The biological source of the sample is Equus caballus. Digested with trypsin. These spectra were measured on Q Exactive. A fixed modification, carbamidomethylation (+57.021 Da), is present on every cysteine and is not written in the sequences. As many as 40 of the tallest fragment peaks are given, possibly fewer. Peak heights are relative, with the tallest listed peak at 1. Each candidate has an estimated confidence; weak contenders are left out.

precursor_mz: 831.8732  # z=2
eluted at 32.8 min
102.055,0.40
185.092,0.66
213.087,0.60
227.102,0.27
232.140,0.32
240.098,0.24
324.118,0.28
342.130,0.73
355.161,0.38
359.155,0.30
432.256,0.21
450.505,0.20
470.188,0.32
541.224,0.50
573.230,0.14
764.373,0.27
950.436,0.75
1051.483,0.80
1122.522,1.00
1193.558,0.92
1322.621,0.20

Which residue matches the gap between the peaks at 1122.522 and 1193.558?
That is a gap of 71.036, so it matches alanine (A) (residue mass 71.037).

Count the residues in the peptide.
Peptide length = 16 residues.

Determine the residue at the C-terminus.
Residue: arginine (R).

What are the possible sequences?
1. DPEQAATGECTATVGR (99%)

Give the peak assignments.
Imm-E at 102.055 | a2 at 185.092 | b2 at 213.087 | internal PE at 227.102 | y2 at 232.140 | b3-H2O at 324.118 | b3 at 342.130 | internal PEQ at 355.161 | internal ATGE at 359.155 | y4 at 432.256 | b4 at 470.188 | b5 at 541.224 | y7 at 764.373 | y9 at 950.436 | y10 at 1051.483 | y11 at 1122.522 | y12 at 1193.558

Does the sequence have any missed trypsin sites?
No site was missed.

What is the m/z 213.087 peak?
The ion at m/z 213.087 is b2, corresponding to the first 2 residues (DP), charge 1+.

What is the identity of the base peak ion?
m/z 1122.522: y11, the last 11 residues (ATGECTATVGR), charge 1+.